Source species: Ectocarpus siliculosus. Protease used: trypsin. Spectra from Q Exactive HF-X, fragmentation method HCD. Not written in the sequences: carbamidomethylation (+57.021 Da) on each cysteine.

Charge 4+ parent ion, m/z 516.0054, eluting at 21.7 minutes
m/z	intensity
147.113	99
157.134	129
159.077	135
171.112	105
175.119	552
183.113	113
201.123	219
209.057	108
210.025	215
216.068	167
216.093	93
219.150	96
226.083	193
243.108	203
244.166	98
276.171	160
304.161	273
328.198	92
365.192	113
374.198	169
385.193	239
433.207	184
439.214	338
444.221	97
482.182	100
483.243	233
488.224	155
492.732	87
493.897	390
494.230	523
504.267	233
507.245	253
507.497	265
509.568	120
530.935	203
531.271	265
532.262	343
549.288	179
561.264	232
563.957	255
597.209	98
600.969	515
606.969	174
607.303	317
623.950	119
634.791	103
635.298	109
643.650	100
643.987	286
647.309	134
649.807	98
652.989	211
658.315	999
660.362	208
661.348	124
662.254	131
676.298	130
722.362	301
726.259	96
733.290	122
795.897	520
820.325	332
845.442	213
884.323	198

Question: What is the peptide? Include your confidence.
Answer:
  NQEVFKPREEKDQEER: 99%

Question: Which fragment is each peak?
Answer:
175.119,y1
304.161,y2
433.207,y3
561.264,y4
676.298,y5
658.315,y10++
439.214,y10+++
722.362,y11++
795.897,y12++
530.935,y12+++
845.442,y13++
563.957,y13+++
606.969,y14+++
243.108,b2
649.807,y10-NH3++
226.083,b2-NH3
531.271,y12+++ M+1
607.303,y14+++ M+1

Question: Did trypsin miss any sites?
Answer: It contains 2, located after R8 and K11.

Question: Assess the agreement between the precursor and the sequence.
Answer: A theoretical m/z of 516.0054 puts the error at +0.1 ppm.

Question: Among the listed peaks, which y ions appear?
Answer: y1, y2, y3, y4, y5, y10, y11, y12, y13 and y14.